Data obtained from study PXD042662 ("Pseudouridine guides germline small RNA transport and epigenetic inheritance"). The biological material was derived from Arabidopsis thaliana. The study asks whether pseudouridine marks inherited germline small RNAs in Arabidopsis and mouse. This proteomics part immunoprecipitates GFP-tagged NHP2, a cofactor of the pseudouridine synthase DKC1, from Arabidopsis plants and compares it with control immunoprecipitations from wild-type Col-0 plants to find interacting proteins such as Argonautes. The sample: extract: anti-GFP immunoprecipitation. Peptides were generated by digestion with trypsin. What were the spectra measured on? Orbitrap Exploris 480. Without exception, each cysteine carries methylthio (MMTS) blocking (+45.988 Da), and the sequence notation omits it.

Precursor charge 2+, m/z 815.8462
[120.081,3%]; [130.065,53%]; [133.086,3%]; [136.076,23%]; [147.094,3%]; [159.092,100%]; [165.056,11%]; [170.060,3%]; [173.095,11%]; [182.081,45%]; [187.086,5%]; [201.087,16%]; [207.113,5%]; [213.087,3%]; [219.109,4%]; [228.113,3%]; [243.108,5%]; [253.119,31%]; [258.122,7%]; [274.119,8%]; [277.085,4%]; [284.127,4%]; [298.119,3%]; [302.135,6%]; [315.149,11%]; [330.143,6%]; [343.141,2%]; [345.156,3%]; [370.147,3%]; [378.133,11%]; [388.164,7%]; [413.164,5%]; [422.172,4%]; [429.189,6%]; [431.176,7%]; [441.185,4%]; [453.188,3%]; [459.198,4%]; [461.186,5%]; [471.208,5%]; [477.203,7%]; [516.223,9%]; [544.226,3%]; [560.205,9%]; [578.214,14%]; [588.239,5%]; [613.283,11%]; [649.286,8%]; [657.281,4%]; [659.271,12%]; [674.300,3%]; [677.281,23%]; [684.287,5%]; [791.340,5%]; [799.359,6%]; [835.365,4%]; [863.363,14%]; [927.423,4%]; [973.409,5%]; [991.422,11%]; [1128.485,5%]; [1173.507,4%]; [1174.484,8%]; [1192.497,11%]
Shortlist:
1) AETEM(+15.99)VWQNSWAY [very high, 99%]
Molecular formula: C73H99N17O24S
Precursor mass error: +0.5 ppm
Matched intensity: 71%
Cleavages seen: 10 of 12
Specificity: one end was not made by the enzyme
Residues whose order the peaks leave open: A1-E2, N9-S10
Assigned peaks:
immonium W 159.092
y1 182.081
y2 253.119
b6 677.281
immonium Y 136.076
b2 201.087
b7 863.363
b5 578.214
b6-18 659.271
b6-64 613.283
int(TEM(+15.99)) 378.133
b10 1192.497
b8 991.422
int(WQNS) 516.223
b5-18 560.205
a6 649.286
int(SW) 274.119
b10-18 1174.484
int(WA) 258.122
b4 431.176
int(TEM(+15.99)V) 477.203
int(NSW) 388.164
b7-64 799.359
int(WQN) 429.189
b3 302.135
int(QNS) 330.143
b4-18 413.164
b8-18 973.409
int(QN) 243.108
int(NSWA) 459.198
int(EM(+15.99)) 277.085
b3-18 284.127
b8-64 927.423
a7 835.365
int(SWA) 345.156